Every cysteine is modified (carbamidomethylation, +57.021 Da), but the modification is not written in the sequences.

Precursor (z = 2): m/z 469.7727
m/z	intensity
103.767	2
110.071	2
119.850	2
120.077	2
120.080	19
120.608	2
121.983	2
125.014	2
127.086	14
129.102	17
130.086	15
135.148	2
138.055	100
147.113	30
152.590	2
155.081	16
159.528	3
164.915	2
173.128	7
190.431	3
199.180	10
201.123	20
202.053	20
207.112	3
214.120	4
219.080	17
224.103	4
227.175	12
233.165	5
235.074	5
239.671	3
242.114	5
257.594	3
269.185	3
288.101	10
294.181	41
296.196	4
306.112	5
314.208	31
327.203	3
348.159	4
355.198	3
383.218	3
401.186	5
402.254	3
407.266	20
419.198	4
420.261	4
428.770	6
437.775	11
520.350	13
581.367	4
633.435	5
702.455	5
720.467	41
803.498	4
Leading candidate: AM[+15.9949]SLIIFK - 0.99
Mods: oxidation on M2
Elemental formula: C44H75N9O11S
Calculated monoisotopic mass: 937.5307 Da
Precursor error: +0.2 ppm
Explained intensity: 56%
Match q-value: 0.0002
From protein: Uncharacterized protein (Fjoh_2067, A5FI73)
Taxon: Flavobacterium johnsoniae
Observed mass: 937.531 Da
Peak assignments:
103.767	2	?
110.071	2	?
119.850	2	?
120.077	2	?
120.080	19	imm F
120.608	2	?
121.983	2	?
125.014	2	?
127.086	14	?
129.102	17	y1-H2O
130.086	15	y1-NH3
135.148	2	?
138.055	100	?
147.113	30	y1
152.590	2	?
155.081	16	b2-CH4SO
159.528	3	?
164.915	2	?
173.128	7	?
190.431	3	?
199.180	10	?
201.123	20	?
202.053	20	?
207.112	3	?
214.120	4	?
219.080	17	b2
224.103	4	?
227.175	12	?
233.165	5	?
235.074	5	?
239.671	3	?
242.114	5	b3-CH4SO
257.594	3	?
269.185	3	?
288.101	10	b3-H2O
294.181	41	y2
296.196	4	internal SLI-H2O
306.112	5	b3
314.208	31	internal SLI
327.203	3	?
348.159	4	internal M[+15.9949]SL
355.198	3	b4-CH4SO
383.218	3	?
401.186	5	b4-H2O
402.254	3	?
407.266	20	y3
419.198	4	b4
420.261	4	?
428.770	6	?
437.775	11	prec-CH4SO²⁺
520.350	13	y4
581.367	4	b6-CH4SO
633.435	5	y5
702.455	5	y6-H2O
720.467	41	y6
803.498	4	y7-CH4SO

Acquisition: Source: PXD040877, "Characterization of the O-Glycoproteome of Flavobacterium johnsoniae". In terms of species, the sample is from Flavobacterium johnsoniae UW101. Experimental condition: strain: UW101; extract: SDS-PAGE gel bands, trypsin digest. Protease for the digest: trypsin. Instrument: Orbitrap Fusion Lumos.